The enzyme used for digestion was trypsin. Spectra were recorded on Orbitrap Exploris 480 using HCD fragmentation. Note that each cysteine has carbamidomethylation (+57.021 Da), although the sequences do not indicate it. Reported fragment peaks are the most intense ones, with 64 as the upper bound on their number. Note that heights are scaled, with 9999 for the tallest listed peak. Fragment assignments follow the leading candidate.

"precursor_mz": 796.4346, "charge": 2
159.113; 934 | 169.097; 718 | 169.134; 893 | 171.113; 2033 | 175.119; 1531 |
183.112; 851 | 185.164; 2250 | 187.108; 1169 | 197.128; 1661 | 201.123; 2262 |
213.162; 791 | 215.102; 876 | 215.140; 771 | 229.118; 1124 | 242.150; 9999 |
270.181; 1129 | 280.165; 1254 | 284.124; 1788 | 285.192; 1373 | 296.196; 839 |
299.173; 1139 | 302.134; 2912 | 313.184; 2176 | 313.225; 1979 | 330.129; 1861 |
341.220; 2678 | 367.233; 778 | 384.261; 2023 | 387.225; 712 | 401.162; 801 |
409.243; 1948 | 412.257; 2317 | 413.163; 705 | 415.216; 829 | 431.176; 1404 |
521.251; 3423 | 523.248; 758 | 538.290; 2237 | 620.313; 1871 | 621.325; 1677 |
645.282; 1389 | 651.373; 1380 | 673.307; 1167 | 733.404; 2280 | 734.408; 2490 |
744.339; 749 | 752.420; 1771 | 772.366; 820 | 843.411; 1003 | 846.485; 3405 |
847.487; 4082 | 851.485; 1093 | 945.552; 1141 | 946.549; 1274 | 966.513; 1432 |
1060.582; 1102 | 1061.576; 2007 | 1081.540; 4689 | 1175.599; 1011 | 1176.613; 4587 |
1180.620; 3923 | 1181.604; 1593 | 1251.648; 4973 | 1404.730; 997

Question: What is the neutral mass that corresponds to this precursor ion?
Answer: Multiplying (m/z − 1.00728) by 2 gives a neutral mass of 1590.855 Da.

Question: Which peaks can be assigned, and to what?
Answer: b3 at 242.150 | y11 at 1251.648 | y9 at 1081.540 | y10 at 1180.620 | y4-17 at 521.251 | b4 at 341.220 | y6-18 at 734.408 | b5 at 412.257 | y4 at 538.290 | a5 at 384.261 | a4 at 313.225 | y3 at 409.243 | int. VDD at 330.129 | y6 at 752.420 | y8 at 966.513 | int. DDVT at 431.176 | y5 at 651.373 | int. GLV at 270.181 | y7 at 851.485

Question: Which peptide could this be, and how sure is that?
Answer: AGLVAVDDVTLEYVK
Chance of being right: 99%
Probably mixed in: VSDIDDVILVGGMTR/2 at m/z 795.41, with y1 at 175.119 | b2 at 187.108 | b3 at 302.134 | b4 at 415.216 | y7 at 733.404 | b7 at 744.339 | y8 at 846.485 | y9 at 945.552 | y10 at 1060.582